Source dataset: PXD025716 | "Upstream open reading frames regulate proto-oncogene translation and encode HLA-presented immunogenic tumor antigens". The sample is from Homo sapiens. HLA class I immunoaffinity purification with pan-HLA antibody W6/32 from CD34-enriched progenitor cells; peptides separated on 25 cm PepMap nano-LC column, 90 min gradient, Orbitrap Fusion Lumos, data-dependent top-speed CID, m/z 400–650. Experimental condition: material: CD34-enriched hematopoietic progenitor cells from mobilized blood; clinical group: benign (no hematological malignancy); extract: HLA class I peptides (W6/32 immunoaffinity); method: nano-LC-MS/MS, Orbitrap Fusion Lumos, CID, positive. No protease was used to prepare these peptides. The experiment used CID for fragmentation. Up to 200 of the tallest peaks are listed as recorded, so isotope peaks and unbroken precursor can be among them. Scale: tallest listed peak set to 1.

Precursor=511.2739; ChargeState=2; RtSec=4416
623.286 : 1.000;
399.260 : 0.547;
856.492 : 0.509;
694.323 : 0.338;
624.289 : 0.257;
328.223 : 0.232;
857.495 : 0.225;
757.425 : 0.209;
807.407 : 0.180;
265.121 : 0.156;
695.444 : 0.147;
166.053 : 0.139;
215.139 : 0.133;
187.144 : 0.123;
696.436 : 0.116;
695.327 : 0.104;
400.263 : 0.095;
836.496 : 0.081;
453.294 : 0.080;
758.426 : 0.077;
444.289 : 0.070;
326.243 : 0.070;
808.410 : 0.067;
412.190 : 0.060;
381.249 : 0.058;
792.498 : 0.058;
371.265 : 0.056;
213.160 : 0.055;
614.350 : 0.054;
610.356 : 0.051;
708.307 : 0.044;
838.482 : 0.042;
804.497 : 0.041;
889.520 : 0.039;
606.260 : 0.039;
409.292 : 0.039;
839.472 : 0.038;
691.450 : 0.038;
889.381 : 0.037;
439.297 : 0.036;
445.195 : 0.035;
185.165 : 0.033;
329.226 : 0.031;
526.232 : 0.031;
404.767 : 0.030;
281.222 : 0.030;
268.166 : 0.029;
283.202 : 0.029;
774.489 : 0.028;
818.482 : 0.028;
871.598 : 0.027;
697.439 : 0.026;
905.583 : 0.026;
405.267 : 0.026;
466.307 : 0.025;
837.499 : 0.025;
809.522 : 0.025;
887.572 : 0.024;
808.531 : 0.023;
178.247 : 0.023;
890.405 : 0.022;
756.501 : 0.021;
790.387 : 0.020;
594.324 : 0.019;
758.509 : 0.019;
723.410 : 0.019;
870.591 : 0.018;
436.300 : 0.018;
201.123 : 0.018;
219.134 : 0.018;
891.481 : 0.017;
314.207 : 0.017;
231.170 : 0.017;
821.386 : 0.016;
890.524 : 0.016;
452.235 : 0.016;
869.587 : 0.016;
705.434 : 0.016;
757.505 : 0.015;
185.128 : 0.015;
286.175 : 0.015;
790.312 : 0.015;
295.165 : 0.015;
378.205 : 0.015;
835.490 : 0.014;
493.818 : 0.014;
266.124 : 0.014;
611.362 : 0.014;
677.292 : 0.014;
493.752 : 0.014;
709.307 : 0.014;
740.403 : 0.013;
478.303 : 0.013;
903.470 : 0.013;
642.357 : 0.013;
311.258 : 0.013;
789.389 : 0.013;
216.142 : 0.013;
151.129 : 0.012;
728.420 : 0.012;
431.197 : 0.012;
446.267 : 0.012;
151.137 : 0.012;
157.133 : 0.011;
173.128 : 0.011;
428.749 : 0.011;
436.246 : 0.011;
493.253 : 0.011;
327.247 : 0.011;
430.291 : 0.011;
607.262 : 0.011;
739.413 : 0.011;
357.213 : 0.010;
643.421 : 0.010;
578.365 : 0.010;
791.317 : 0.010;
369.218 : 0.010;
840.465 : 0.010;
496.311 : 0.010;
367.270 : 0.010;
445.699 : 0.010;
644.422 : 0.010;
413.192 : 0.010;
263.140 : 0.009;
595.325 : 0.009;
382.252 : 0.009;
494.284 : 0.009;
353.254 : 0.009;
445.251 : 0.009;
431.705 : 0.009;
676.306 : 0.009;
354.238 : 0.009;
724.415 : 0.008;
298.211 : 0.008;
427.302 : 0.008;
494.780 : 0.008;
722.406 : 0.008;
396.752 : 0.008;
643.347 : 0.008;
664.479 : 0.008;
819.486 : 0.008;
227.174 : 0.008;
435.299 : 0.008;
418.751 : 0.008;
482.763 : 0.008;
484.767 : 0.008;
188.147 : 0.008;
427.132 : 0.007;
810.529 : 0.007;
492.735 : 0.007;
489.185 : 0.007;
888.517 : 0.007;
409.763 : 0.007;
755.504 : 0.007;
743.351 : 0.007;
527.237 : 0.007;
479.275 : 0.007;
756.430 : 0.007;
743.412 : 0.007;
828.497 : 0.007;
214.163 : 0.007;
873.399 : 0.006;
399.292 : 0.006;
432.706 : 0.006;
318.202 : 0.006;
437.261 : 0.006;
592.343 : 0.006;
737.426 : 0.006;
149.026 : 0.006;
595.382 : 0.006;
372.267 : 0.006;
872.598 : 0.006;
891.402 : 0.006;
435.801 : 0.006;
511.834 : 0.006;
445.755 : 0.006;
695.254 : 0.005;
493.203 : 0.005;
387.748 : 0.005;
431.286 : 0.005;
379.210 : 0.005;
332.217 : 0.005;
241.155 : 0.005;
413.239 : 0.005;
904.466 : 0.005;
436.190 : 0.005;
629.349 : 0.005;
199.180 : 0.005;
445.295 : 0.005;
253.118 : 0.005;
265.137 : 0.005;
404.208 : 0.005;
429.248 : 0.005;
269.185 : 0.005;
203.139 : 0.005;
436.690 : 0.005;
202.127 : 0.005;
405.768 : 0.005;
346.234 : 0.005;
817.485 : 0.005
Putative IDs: {"TLIAPNFVM[+15.9949]": "almost certain"}
PTMs: oxidation on M9 | Formula: C47H76N10O13S | Precursor mass error: +1.8 ppm | Intensity explained: 66% | Bond coverage: 7 of 8 | From protein: Neutrophil elastase (ELANE, P08246) | Residues: 58-66 | Protein's organism: Homo sapiens | Neutral mass: 1020.533 Da | Order not fixed by the main ion series: T1-L2
Identified fragments: int(IA-CO) (157.13), y1 (166.05), int(IA) (185.13), a2 (187.14), a2 iso1 (188.15), int(LI-CO) (199.18), y2-CH4SO (201.12), y2-CH4SO iso1 (202.13), b2 (215.14), b2 iso1 (216.14), int(LI) (227.17), y2 (265.12), y2 iso1 (266.12), int(LIA) (298.21), b3 (328.22), b3 iso1 (329.23), a4 (371.27), a4 iso1 (372.27), b4-H2O (381.25), b4-H2O iso1 (382.25), b4 (399.26), b4 iso1 (400.26), y3 (412.19), y3 iso1 (413.19), b5-H2O (478.30), parent-CH4SO^2 (479.28), b5 (496.31), y4 (526.23), y4 iso1 (527.24), b6-H2O (592.34), y5-NH3 (606.26), y5-NH3 iso1 (607.26), b6 (610.36), b6 iso1 (611.36), y5 (623.29), y5 iso1 (624.29), y6-NH3 (677.29), y6 (694.32), y6 iso1 (695.33), b7-H2O (739.41), b7-NH3 (740.40), y7-CH4SO (743.41), b7 (757.43), b7 iso1 (758.43), y7-NH3 (790.39), y7 (807.41), y7 iso1 (808.41), a8 (828.50), b8-H2O (838.48), b8-NH3 (839.47), b8 (856.49), b8 iso1 (857.50), y8-NH3 (903.47), y8-NH3 iso1 (904.47)